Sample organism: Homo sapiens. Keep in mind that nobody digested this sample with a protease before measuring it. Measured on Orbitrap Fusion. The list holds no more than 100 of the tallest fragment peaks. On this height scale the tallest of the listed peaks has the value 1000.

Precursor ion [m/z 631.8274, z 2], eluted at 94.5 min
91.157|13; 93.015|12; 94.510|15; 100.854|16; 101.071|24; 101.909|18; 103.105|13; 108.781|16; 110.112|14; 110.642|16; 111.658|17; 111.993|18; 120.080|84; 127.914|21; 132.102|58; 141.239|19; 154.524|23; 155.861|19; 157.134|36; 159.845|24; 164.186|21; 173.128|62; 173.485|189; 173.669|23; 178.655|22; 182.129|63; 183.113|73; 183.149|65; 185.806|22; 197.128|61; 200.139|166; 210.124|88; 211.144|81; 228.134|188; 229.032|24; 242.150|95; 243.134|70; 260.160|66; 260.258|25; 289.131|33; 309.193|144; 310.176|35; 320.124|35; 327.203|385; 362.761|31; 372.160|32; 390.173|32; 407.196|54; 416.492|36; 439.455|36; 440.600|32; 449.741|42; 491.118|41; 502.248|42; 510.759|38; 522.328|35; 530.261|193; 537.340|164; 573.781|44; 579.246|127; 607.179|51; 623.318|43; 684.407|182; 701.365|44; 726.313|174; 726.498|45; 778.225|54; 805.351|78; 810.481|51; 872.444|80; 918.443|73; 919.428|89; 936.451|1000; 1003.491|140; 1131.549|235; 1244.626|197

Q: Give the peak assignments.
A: y_8 936.451 | b_3 327.203 | b_10 1131.549 | internal PLFGD 530.261 | b_2 228.134 | b_6 684.407 | y_6 726.313 | a_2 200.139 | b_5 537.340 | b_3-18 309.193 | b_9 1003.491 | y_5 579.246 | y_2-18 242.150 | y_8-17 919.428 | b_2-18 210.124 | immonium F 120.080 | internal PL 211.144 | y_8-18 918.443 | y_2-17 243.134 | y_2 260.160 | internal PL-28 183.149 | internal VP 197.128 | y_1 132.102 | y_3 407.196 | precursor-17(2+) 623.318 | b_3-17 310.176 | internal FGD 320.124 | y_3-17 390.173 | a_1 101.071

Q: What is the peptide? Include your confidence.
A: QVVPLFGDM(+15.99)QI (99%)

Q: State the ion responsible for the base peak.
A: For m/z 936.451, the assignment is y_8: the last 8 residues (PLFGDMQI), charge 1+.